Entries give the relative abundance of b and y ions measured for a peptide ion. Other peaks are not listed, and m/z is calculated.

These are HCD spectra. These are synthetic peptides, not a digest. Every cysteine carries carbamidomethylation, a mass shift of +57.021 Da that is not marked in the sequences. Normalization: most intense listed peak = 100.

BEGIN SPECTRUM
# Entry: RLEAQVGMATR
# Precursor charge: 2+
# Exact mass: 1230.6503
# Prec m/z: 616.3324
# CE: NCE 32
# mass, relative abundance, annotation
175.12, 100.0, y1
349.20, 15.0, b6++
377.71, 17.0, b7++
399.24, 40.2, b3
535.27, 18.1, y5
598.33, 45.4, b5
634.33, 18.4, y6
697.40, 21.1, b6
754.42, 39.6, b7
762.39, 16.8, y7
833.43, 52.4, y8
885.46, 34.3, b8
956.50, 29.5, b9
962.47, 22.7, y9
1057.55, 29.4, b10
1075.56, 59.9, y10
END SPECTRUM

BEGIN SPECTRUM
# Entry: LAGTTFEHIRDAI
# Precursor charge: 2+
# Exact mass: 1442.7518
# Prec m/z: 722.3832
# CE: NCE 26
# mass, relative abundance, annotation
132.10, 2.6, y1
185.13, 19.8, b2
242.15, 11.3, b3
343.20, 9.9, b4
444.25, 3.2, b5
474.27, 41.2, y4
485.75, 1.9, b9++
500.76, 5.3, y8++
551.29, 16.6, y9++
563.80, 11.1, b10++
587.35, 23.4, y5
601.81, 20.6, y10++
621.32, 56.9, b11++
630.32, 100.0, y11++
656.84, 88.0, b12++
665.84, 83.0, y12++
720.36, 5.4, b7
724.41, 49.0, y6
853.45, 31.4, y7
857.42, 12.6, b8
970.50, 14.5, b9
1000.52, 36.6, y8
1101.57, 27.8, y9
1202.62, 2.4, y10
1259.64, 16.7, y11
1330.68, 2.8, y12
END SPECTRUM

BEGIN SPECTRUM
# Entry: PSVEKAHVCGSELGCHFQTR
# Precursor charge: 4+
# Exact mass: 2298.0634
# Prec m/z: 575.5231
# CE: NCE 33
# mass, relative abundance, annotation
175.12, 13.2, y1
185.09, 34.1, b2
276.17, 10.2, y2
284.16, 6.3, b3
344.68, 37.3, y5++
375.20, 10.6, b7++
404.23, 26.0, y3
413.20, 6.3, b4
424.70, 10.4, y6++
453.21, 21.8, y7++
509.75, 28.5, y8++
533.26, 2.1, b10++
551.29, 63.8, y4
563.25, 12.2, y14+++
574.27, 13.1, y9++
576.78, 7.7, b11++
586.93, 11.0, y15+++
617.79, 3.6, y10++
629.63, 22.9, y16+++
641.30, 17.8, b12++
646.30, 19.9, y11++
672.64, 34.1, y17+++
688.35, 41.0, y5
697.84, 6.4, b13++
705.67, 36.0, y18+++
708.99, 2.3, b19+++
726.31, 59.1, y12++
734.68, 100.0, y19+++
749.39, 9.7, b7
775.85, 27.0, y13++
844.38, 34.6, y14++
848.38, 18.1, y6
879.89, 25.9, y15++
905.40, 60.8, y7
943.94, 9.7, y16++
1008.46, 9.7, y17++
1018.49, 16.4, y8
1147.53, 6.0, y9
1234.56, 3.3, y10
1291.58, 7.1, y11
1451.62, 8.4, y12
END SPECTRUM

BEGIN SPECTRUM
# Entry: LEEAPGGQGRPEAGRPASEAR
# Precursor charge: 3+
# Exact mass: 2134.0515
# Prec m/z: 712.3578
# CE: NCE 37
# mass, relative abundance, annotation
175.12, 30.4, y1
243.13, 100.0, b2
246.16, 97.5, y2
315.66, 3.4, y6++
372.18, 49.9, b3
375.20, 1.2, y3
393.71, 1.3, y7++
422.23, 1.7, y8++
443.21, 8.4, b4
457.74, 40.2, y9++
462.23, 2.2, y4
533.27, 2.8, y5
570.79, 19.6, y11++
630.32, 51.1, y6
675.33, 9.1, b14++
677.35, 2.8, y13++
753.38, 20.0, b15++
769.89, 8.7, y15++
782.37, 1.9, b8
798.40, 6.8, y16++
843.44, 1.6, y8
846.93, 56.7, y17++
880.94, 2.6, b18++
882.45, 14.8, y18++
914.48, 3.9, y9
945.46, 35.4, b19++
946.97, 16.4, y19++
980.98, 4.0, b20++
995.49, 4.6, b10
1011.49, 5.4, y20++
1092.54, 1.8, b11
1221.59, 8.5, b12
END SPECTRUM

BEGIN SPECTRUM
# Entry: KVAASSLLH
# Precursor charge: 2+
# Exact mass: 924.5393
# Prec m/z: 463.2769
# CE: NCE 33
# mass, relative abundance, annotation
156.08, 100.0, y1
228.17, 7.3, b2
269.16, 29.2, y2
299.21, 2.5, b3
370.24, 1.5, b4
382.24, 3.7, y3
457.28, 1.2, b5
469.28, 3.9, y4
544.31, 3.9, b6
556.31, 9.2, y5
627.35, 11.4, y6
657.39, 7.2, b7
698.38, 51.9, y7
770.48, 7.4, b8
797.45, 18.1, y8
END SPECTRUM

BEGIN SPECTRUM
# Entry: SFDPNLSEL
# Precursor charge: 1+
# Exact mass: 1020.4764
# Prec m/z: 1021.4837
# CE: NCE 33
# mass, relative abundance, annotation
132.10, 1.9, y1
235.11, 38.0, b2
261.14, 8.5, y2
348.18, 15.2, y3
350.13, 98.1, b3
447.19, 16.8, b4
461.26, 10.8, y4
561.23, 48.1, b5
575.30, 3.7, y5
672.36, 89.9, y6
674.31, 100.0, b6
761.35, 23.3, b7
787.38, 3.0, y7
890.39, 10.0, b8
END SPECTRUM

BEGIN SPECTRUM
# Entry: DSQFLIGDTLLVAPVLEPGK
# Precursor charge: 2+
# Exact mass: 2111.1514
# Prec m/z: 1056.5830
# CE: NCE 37
# mass, relative abundance, annotation
147.11, 9.0, y1
203.07, 6.5, b2
204.13, 16.3, y2
301.19, 100.0, y3
331.12, 44.6, b3
430.23, 11.1, y4
478.19, 50.5, b4
543.31, 11.9, y5
591.28, 18.4, b5
642.38, 2.3, y6
704.36, 5.4, b6
739.43, 43.9, y7
810.47, 24.6, y8
909.54, 7.0, y9
1022.62, 3.2, y10
1135.71, 2.5, y11
1236.76, 1.7, y12
1408.80, 5.2, y14
END SPECTRUM

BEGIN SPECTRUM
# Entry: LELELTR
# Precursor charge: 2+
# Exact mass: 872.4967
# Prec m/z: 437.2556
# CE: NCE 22
# mass, relative abundance, annotation
175.12, 1.4, y1
243.13, 56.2, b2
276.17, 4.0, y2
316.19, 6.5, y5++
356.22, 5.0, b3
380.71, 0.7, y6++
389.25, 10.2, y3
485.26, 2.1, b4
518.29, 21.9, y4
598.34, 0.2, b5
631.38, 100.0, y5
760.42, 20.4, y6
END SPECTRUM

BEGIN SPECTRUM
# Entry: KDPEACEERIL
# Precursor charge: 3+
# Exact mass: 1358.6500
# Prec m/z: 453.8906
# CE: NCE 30
# mass, relative abundance, annotation
132.10, 17.6, y1
235.62, 2.8, b4++
244.13, 18.9, b2
245.19, 2.8, y2
271.13, 8.2, b5++
341.18, 6.8, b3
351.15, 2.0, b6++
401.29, 19.5, y3
410.21, 16.1, y6++
470.22, 54.2, b4
530.33, 69.7, y4
541.26, 56.5, b5
558.24, 13.3, b9++
614.78, 3.9, b10++
659.37, 100.0, y5
701.29, 10.0, b6
819.40, 24.1, y6
830.33, 2.7, b7
890.44, 3.1, y7
END SPECTRUM

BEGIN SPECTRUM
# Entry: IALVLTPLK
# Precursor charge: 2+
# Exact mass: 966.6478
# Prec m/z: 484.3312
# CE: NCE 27
# mass, relative abundance, annotation
147.11, 3.8, y1
185.13, 74.8, b2
260.20, 1.2, y2
286.19, 0.2, y5++
298.21, 29.4, b3
335.73, 0.9, y6++
357.25, 39.9, y3
392.27, 8.2, y7++
397.28, 10.0, b4
427.79, 0.5, y8++
458.30, 22.9, y4
510.36, 1.3, b5
571.38, 62.7, y5
611.41, 0.5, b6
670.45, 58.9, y6
708.47, 0.3, b7
783.53, 100.0, y7
854.57, 48.6, y8
END SPECTRUM

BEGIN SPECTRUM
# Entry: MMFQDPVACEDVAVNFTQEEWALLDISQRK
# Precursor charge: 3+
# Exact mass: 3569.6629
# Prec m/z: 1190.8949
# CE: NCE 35
# mass, relative abundance, annotation
147.11, 8.9, y1
263.09, 96.1, b2
303.21, 8.0, y2
410.16, 30.1, b3
518.30, 29.4, y4
631.39, 100.0, y5
653.24, 8.9, b5
746.42, 48.0, y6
859.50, 37.0, y7
920.40, 9.7, b8
972.58, 38.7, y8
1043.62, 41.1, y9
1229.70, 33.9, y10
1358.74, 20.3, y11
1487.79, 23.8, y12
1615.84, 12.4, y13
1978.00, 10.2, y16
END SPECTRUM

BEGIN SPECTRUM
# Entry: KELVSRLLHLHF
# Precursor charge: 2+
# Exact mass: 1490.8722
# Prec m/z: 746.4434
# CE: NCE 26
# mass, relative abundance, annotation
166.09, 7.8, y1
258.14, 2.3, b2
303.15, 67.3, y2
416.23, 16.9, y3
470.30, 3.7, b4
470.30, 3.7, b8++
538.83, 5.6, b9++
553.29, 15.8, y4
595.37, 14.0, b10++
617.87, 7.6, y10++
663.90, 100.0, b11++
666.37, 2.2, y5
682.40, 8.3, y11++
713.43, 2.8, b6
826.51, 2.2, b7
939.60, 14.9, b8
1022.59, 4.4, y8
1076.66, 19.4, b9
1189.74, 42.4, b10
1234.74, 3.5, y10
END SPECTRUM

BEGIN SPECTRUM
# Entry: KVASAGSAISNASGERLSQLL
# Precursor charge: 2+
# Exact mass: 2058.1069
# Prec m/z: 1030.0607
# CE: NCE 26
# mass, relative abundance, annotation
132.10, 2.6, y1
228.17, 6.0, b2
299.21, 19.5, b3
373.24, 3.3, y3
386.24, 7.9, b4
457.28, 26.3, b5
514.30, 9.7, b6
601.33, 13.1, b7
672.37, 33.0, b8
729.46, 11.9, y6
743.88, 7.4, b16++
785.45, 52.2, b9
800.43, 15.0, b17++
843.94, 13.7, b18++
872.48, 12.6, b10
907.97, 52.1, b19++
915.53, 15.3, y8
916.48, 18.0, y19++
964.51, 100.0, b20++
966.01, 7.1, y20++
986.53, 8.8, b11
1002.56, 22.8, y9
1057.56, 10.9, b12
1073.59, 13.8, y10
1144.60, 9.1, b13
1187.64, 15.8, y11
1274.67, 52.3, y12
1387.75, 21.4, y13
1545.82, 3.7, y15
1602.84, 7.0, y16
END SPECTRUM